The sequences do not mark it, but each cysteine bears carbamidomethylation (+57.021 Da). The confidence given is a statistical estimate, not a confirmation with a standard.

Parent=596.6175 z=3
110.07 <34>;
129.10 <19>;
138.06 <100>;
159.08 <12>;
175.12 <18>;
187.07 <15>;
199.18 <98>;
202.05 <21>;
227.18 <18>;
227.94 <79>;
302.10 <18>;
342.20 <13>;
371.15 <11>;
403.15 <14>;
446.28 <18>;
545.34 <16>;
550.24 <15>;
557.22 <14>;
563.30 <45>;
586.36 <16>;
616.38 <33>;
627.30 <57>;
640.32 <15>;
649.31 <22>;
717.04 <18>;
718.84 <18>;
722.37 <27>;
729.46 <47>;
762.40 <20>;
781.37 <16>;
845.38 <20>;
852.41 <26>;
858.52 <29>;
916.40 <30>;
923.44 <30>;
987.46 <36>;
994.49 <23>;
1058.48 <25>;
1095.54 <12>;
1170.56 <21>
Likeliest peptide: LIDADTTAAAW[+31.9898]PHM[+15.9949]AR, probability 85%
PTMs: dioxidation on W11 and oxidation on M14
Calculated mass: 1786.8308 Da
Precursor error: -0.1 ppm
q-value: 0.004
Observed mass: 1786.831 Da
Order not fixed by the main ion series: A4-T7, P12-A15
Annotated peaks: 199.18 a2; 627.30 y5; 987.46 y8; 110.07 imm. H; 916.40 y7; 852.41 y7-CH4SO; 1058.48 y9; 994.49 y9-CH4SO; 845.38 y6; 227.18 b2; 175.12 y1; 302.10 int. DAD; 781.37 y6-CH4SO; 403.15 int. DADT; 342.20 b3; 1095.54 y10-CH4SO

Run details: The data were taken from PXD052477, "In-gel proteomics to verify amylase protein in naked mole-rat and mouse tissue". The study covers Mus musculus and Heterocephalus glaber. Sample conditions: extract: in-gel tryptic digest. Enzymatic digestion was performed using trypsin. Spectra were acquired by HCD fragmentation; the instrument was Orbitrap Exploris 480.